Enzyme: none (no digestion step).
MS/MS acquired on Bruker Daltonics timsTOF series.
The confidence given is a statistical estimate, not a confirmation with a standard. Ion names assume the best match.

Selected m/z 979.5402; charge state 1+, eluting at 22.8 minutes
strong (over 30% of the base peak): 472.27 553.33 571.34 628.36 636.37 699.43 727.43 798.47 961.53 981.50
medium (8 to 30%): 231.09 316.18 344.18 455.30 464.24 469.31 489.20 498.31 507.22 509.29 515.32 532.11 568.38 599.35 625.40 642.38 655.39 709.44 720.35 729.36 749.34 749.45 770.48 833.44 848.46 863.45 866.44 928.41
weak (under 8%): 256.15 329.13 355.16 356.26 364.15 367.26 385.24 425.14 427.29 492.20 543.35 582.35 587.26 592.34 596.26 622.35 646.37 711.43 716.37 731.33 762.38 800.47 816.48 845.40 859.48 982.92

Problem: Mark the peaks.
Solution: y6 (636.37), y7 +I (749.45), b2 +TE (231.09), b3 +I (344.18), b4 +K (472.27), b5 +V (571.34), b6 +G (628.36), b7 +V (727.43), b8 +A (798.47), b5-H2O (553.33), b7-H2O (709.44), a3 (316.18), a5 (543.35), a7 (699.43), p-H2O (961.53)

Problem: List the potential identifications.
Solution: TEIKVGVAY
Confidence in the match: firm

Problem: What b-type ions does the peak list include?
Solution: b2, b3, b4, b5, b6, b7 and b8.

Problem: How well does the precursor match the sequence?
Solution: Computed m/z 979.5459, giving -5.8 ppm error.

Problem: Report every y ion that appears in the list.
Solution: y6 and y7.

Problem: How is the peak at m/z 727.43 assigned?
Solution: m/z 727.43 = b7; the first 7 residues (TEIKVGV), charge 1+.